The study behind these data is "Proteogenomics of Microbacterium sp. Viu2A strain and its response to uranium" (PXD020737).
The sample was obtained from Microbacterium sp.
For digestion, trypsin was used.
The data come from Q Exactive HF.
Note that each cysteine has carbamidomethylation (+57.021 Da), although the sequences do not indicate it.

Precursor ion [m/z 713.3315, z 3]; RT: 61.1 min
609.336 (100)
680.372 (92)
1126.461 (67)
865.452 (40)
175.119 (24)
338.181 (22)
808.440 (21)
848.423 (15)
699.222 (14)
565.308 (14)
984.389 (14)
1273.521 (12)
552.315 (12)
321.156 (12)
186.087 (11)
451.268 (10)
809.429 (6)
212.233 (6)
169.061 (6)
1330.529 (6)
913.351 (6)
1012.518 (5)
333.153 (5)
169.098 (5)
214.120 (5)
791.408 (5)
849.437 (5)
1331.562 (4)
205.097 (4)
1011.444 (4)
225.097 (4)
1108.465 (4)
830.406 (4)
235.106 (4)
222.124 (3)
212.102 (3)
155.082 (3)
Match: AAATLHSEDDDFGQAGTLYR
Probability: 99%
PTMs: none
Mass error: +0.7 ppm
Explained intensity: 86%
Bond coverage: 12 of 19
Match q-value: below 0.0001
Protein: Catalase (NMQ05_17620, A0ACD4B5A3)
Precursor neutral mass: 2136.973 Da
Order not shown by the fragments: T4-H6, S7-D10
Assigned peaks:
609.336 (100) (y5)
680.372 (92) (y6)
1126.461 (67) (b11)
865.452 (40) (y8)
175.119 (24) (y1)
338.181 (22) (y2)
808.440 (21) (y7)
848.423 (15) (y8-NH3)
699.222 (14) (none)
565.308 (14) (b6)
984.389 (14) (none)
1273.521 (12) (b12)
552.315 (12) (y4)
321.156 (12) (y2-NH3)
186.087 (11) (internal-GQ)
451.268 (10) (y3)
809.429 (6) (none)
212.233 (6) (none)
169.061 (6) (none)
1330.529 (6) (b13)
913.351 (6) (none)
1012.518 (5) (y9)
333.153 (5) (internal-FGQ)
169.098 (5) (none)
214.120 (5) (b3)
791.408 (5) (y7-NH3)
849.437 (5) (none)
1331.562 (4) (none)
205.097 (4) (internal-FG)
1011.444 (4) (b10)
225.097 (4) (internal-HS)
1108.465 (4) (b11-H2O)
830.406 (4) (none)
235.106 (4) (none)
222.124 (3) (none)
212.102 (3) (none)
155.082 (3) (none)